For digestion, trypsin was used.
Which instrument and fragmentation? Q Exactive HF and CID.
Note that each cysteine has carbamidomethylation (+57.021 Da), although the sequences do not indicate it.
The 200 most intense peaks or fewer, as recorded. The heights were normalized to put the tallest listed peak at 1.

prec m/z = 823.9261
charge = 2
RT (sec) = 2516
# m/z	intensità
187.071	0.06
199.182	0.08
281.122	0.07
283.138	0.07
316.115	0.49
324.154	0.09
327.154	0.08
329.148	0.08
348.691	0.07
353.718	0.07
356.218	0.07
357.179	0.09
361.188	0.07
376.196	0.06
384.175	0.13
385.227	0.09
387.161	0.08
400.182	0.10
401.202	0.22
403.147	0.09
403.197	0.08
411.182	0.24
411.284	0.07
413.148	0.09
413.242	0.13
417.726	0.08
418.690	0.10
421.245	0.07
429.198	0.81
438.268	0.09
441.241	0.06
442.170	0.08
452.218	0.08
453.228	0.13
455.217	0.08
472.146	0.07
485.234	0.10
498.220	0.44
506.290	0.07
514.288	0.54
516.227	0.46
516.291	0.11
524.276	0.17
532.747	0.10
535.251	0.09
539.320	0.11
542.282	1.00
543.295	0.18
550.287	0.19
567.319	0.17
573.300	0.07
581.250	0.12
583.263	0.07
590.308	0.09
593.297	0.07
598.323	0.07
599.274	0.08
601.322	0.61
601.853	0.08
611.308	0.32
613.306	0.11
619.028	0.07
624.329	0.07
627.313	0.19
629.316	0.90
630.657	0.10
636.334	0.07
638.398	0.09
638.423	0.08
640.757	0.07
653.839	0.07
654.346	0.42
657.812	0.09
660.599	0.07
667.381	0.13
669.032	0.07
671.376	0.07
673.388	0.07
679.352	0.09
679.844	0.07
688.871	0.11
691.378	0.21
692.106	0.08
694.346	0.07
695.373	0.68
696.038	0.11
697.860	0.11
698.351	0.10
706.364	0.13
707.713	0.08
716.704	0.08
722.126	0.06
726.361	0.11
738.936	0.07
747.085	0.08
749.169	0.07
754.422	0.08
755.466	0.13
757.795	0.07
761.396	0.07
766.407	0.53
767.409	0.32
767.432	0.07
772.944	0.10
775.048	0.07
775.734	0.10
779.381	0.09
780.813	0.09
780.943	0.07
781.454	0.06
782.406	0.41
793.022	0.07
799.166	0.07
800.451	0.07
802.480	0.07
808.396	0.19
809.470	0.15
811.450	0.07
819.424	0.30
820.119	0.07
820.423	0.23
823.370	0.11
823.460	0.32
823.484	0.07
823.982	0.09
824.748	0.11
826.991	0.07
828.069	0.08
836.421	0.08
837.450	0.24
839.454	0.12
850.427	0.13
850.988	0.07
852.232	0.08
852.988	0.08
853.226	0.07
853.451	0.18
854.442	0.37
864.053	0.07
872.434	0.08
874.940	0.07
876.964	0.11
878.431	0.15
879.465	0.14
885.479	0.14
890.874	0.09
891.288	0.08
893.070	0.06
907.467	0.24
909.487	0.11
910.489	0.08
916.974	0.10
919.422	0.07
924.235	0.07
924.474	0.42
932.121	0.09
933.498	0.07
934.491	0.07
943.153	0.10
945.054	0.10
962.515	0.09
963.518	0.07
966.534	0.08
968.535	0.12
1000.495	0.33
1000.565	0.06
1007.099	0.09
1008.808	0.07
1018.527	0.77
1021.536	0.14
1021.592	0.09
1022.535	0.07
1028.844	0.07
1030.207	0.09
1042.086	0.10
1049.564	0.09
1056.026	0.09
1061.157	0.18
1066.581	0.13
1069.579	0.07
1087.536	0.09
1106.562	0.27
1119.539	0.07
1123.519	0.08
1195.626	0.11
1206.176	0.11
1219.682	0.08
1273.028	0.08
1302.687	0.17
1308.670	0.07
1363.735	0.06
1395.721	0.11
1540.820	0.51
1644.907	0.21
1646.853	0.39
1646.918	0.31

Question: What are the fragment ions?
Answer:
| m/z | ion |
|---|---|
| 187.07 | b2 |
| 316.12 | b3 |
| 324.15 | y3 |
| 329.15 | internal EQA |
| 356.22 | internal ELL |
| 357.18 | internal NLE |
| 400.18 | internal EQAA |
| 401.20 | a4 |
| 411.18 | b4-H2O |
| 429.20 | b4 |
| 452.22 | y4 |
| 485.23 | internal NLEQ |
| 514.29 | a5 |
| 524.28 | b5-H2O |
| 542.28 | b5 |
| 567.32 | internal PLNLE |
| 581.25 | y5 |
| 601.32 | a6 |
| 611.31 | b6-H2O |
| 629.32 | b6 |
| 694.35 | y6 |
| 695.37 | internal PLNLEQ |
| 726.36 | b7 |
| 808.40 | y7 |
| 839.45 | b8 |
| 1000.50 | y9-H2O |
| 1018.53 | y9 |
| 1049.56 | b10-NH3 |
| 1066.58 | b10 |
| 1087.54 | y10-H2O |
| 1195.63 | b11 |

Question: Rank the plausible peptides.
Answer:
1. GEELLSPLNLEQAAY | 0.99

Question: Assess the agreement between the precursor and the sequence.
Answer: Referenced to the computed m/z of 823.9172, the error is +10.8 ppm.

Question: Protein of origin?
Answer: Unconventional myosin-Ic (Myo1c, Q9WTI7), residues 362 to 376.

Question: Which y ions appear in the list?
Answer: y3, y4, y5, y6, y7 and y9.

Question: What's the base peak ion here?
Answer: Identity of m/z 542.282: b5 - the first 5 residues (GEELL), charge 1+.